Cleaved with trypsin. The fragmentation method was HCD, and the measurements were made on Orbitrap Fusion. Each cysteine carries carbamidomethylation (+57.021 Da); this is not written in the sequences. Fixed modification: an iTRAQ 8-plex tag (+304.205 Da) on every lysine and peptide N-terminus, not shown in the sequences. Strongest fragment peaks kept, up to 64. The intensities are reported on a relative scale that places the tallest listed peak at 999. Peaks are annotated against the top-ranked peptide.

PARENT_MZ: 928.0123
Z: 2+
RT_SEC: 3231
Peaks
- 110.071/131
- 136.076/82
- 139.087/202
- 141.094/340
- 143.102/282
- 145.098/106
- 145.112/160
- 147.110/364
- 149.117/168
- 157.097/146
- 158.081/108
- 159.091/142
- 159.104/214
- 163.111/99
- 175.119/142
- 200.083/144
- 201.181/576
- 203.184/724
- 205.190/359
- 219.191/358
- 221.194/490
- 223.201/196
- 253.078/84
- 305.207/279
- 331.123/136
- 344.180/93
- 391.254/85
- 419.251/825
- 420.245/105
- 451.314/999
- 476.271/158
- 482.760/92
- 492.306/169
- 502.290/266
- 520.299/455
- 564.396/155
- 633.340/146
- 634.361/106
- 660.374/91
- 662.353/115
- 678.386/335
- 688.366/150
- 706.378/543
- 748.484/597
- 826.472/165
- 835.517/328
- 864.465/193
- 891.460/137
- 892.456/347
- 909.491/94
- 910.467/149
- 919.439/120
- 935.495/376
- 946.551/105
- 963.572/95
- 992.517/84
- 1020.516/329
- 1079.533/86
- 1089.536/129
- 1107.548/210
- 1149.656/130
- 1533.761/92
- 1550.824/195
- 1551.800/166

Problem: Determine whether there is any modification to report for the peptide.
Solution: None to report.

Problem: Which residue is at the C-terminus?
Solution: Residue: lysine (K).

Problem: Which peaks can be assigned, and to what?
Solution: y1 at 451.314 | y2 at 564.396 | y4 at 748.484 | y5 at 835.517 | y6 at 963.572 | y7 at 1149.656 | b1 at 419.251 | b2 at 520.299 | b3 at 706.378 | b4 at 892.456 | b5 at 1020.516 | b6 at 1107.548 | y6-NH3 at 946.551 | b2-H2O at 502.290 | b3-H2O at 688.366 | b6-H2O at 1089.536 | a1 at 391.254 | a2 at 492.306 | a3 at 678.386 | a4 at 864.465 | a5 at 992.517 | immonium W at 159.091

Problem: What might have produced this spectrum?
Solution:
1. NTWWQSPSIK 99%

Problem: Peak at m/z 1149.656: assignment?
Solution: You are looking at y7 at m/z 1149.656, which corresponds to the last 7 residues (WQSPSIK), charge 1+.

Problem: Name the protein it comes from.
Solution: Laminin subunit alpha-2 (A0A8D1AS40), residues 111 to 120; the same sequence is also encoded elsewhere (other genes: 21).

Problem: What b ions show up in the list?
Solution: b1, b2, b3, b4, b5 and b6.